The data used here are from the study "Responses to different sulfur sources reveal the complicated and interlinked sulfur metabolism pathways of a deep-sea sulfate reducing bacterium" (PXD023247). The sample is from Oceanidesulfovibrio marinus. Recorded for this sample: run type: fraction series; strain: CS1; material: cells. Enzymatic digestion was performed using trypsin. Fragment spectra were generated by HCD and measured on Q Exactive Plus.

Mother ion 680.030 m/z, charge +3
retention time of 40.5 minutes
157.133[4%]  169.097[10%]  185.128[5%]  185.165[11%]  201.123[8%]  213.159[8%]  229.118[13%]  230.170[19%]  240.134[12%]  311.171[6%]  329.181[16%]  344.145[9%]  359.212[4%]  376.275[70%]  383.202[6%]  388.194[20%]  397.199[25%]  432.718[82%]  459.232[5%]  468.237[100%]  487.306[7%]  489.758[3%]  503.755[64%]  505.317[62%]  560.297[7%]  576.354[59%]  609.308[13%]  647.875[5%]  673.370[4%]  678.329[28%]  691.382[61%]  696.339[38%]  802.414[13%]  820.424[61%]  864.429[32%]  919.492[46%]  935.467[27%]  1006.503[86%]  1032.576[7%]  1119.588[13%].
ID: [+229.1629]-ESYSPAAAIVEDAEK[+229.1629] [confident]
Monoisotopic mass: 2037.0672 Da | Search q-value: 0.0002 | Protein match: Universal stress protein (DQK91_02470, A0A6P1ZNJ7) | Taxon: Oceanidesulfovibrio marinus | Measured neutral mass: 2037.068 Da | Residues whose order the peaks leave open: S2-Y3, P5-A6
Fragment ions:
m/z 376.275: y1
m/z 505.317: y2
m/z 576.354: y3
m/z 691.382: y4
m/z 820.424: y5
m/z 919.492: y6
m/z 1032.576: y7
m/z 359.212: b1
m/z 609.308: b3
m/z 696.339: b4
m/z 864.429: b6
m/z 935.467: b7
m/z 1006.503: b8
m/z 1119.588: b9
m/z 487.306: y2-H2O
m/z 673.370: y4-H2O
m/z 802.414: y5-H2O
m/z 678.329: b4-H2O
m/z 157.133: internal AI-CO
m/z 169.097: internal PA
m/z 185.128: internal AI
m/z 185.165: internal IV-CO
m/z 201.123: internal VE-CO
m/z 213.159: internal IV
m/z 229.118: internal VE
m/z 240.134: internal PAA
m/z 311.171: internal PAAA
m/z 344.145: internal VED
m/z 230.170: cleaved tag